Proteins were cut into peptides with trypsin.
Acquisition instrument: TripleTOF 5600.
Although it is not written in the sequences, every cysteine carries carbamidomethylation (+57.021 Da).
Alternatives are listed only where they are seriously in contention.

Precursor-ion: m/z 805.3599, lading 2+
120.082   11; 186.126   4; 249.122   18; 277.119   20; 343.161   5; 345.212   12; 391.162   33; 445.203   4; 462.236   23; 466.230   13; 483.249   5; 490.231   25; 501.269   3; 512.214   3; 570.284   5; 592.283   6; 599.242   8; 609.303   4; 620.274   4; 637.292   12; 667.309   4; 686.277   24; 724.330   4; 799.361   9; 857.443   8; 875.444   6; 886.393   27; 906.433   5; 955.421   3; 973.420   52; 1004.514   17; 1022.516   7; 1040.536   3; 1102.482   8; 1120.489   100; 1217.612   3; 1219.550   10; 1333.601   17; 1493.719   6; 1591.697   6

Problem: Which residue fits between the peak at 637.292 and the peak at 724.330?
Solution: That is a gap of 87.038, so it matches serine (S) (residue mass 87.032).

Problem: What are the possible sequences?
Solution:
1. FENVFSSISSS(ph)PTK (high)

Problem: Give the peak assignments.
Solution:
1120.489  y10
973.420  y9
391.162  b3
886.393  y8
490.231  b4
686.277  y6
462.236  a4
277.119  b2
249.122  a2
1333.601  y12
345.212  y3
637.292  b5
120.082  imm(F)
1219.550  y11
799.361  y7
599.242  y5
1102.482  y10-H2O
1022.516  y10-H3PO4
875.444  y9-H3PO4
906.433  b8-H2O
343.161  int(ENV)
620.274  b5-NH3
667.309  y12^2
609.303  a5
724.330  b6
512.214  y4
501.269  y5-H3PO4
955.421  y9-H2O

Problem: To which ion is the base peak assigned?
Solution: m/z 1120.489 is labelled y10, which refers to the last 10 residues (FSSISSSPTK), charge 1+.

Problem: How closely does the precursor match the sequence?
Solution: Calc. m/z 805.3609, error -1.3 ppm.

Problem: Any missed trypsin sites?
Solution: No missed cleavages.